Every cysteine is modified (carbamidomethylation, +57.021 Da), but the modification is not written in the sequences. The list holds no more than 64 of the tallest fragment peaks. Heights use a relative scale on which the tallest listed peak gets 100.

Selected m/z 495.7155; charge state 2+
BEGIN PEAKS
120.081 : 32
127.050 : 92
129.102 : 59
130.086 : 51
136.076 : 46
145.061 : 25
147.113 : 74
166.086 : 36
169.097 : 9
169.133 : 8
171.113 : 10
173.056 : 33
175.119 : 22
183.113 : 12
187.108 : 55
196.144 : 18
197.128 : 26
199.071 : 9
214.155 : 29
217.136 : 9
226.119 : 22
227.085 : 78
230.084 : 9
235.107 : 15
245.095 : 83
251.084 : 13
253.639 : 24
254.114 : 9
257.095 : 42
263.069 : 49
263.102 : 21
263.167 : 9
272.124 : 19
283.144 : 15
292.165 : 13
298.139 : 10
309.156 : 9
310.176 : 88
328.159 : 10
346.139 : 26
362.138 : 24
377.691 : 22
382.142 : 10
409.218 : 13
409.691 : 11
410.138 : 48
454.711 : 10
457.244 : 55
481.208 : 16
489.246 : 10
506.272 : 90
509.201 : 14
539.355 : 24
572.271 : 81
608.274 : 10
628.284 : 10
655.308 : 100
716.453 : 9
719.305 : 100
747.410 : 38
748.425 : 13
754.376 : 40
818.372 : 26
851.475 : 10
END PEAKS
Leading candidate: GDVM[Oxidation]DFYK [almost certain]
Modified residues: oxidation on M4
Molecular formula: C44H63N9O15S
Mass error: +0.0 ppm
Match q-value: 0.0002
Species: Homo sapiens
Explained peaks:
120.081 → immonium F
129.102 → y1-H2O
130.086 → y1-NH3
136.076 → immonium Y
145.061 → a2
147.113 → y1
173.056 → b2
254.114 → b3-H2O
272.124 → b3
292.165 → y2-H2O
310.176 → y2
362.138 → int(DVM[Oxidation])
377.691 → y6-CH4SO²⁺
409.691 → y6²⁺
410.138 → int(M[Oxidation]DF)
457.244 → y3
572.271 → y4
655.308 → y5-CH4SO
719.305 → y5
754.376 → y6-CH4SO
818.372 → y6

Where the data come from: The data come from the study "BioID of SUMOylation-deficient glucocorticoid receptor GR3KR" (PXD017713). The sample comes from Homo sapiens. BioID proximity labelling was used to assess how SUMOylation of the glucocorticoid receptor affects its protein-protein interactions. HEK293 Flp-In T-REx cells expressing a BirA*-fused SUMOylation-deficient GR mutant (K277,293,703R) were treated with dexamethasone or ethanol vehicle together with biotin, in triplicate. Sample details: strain: Flp-In 293 T-REx; material: cells; genotype: BirA*-GR3KR SUMOylation-deficient glucocorticoid receptor (K277,293,703R), tetracycline-inducible; treatment: vehicle (ethanol); time: 6 h; extract: Strep-Tactin biotin pull-down. Protease for the digest: trypsin. The measurements used LTQ Orbitrap Elite as the mass spectrometer and HCD for fragmentation.